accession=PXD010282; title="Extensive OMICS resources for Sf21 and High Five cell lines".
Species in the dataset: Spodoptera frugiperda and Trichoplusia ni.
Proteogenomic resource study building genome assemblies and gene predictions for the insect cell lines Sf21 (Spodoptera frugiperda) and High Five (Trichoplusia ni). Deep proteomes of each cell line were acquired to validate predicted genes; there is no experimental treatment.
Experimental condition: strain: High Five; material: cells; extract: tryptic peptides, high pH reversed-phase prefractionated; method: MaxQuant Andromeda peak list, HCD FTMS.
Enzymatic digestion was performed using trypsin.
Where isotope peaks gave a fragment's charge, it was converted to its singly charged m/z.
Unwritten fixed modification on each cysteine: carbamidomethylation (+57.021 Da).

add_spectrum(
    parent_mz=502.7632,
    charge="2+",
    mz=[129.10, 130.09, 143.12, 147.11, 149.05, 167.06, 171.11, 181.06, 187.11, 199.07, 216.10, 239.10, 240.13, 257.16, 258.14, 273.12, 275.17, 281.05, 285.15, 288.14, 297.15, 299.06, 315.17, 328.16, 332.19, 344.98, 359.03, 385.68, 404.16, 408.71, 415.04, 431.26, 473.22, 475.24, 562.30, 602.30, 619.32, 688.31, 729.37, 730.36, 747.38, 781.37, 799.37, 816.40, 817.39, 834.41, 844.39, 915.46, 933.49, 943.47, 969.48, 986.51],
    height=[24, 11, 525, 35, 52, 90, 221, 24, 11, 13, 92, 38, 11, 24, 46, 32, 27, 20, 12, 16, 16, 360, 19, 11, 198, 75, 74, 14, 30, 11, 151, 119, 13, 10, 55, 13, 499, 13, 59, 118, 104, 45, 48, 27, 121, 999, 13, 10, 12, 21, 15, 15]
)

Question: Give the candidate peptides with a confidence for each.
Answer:
* AVSQGMVGQK - very high

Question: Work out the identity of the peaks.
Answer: 129.10 -> y1-H2O | 130.09 -> y1-NH3 | 143.12 -> a2 | 147.11 -> y1 | 171.11 -> b2 | 187.11 -> int. VS | 216.10 -> int. SQ | 240.13 -> b3-H2O | 257.16 -> y2-H2O | 258.14 -> b3 | 273.12 -> int. SQG | 275.17 -> y2 | 285.15 -> int. VGQ | 288.14 -> int. GMV | 315.17 -> y3-NH3 | 332.19 -> y3 | 404.16 -> int. SQGM | 408.71 -> y8-H2O²⁺ | 431.26 -> y4 | 562.30 -> y5 | 602.30 -> y6-NH3 | 619.32 -> y6 | 730.36 -> b8 | 747.38 -> y7 | 816.40 -> y8-H2O | 817.39 -> y8-NH3 | 834.41 -> y8 | 933.49 -> y9

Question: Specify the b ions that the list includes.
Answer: b2, b3 and b8.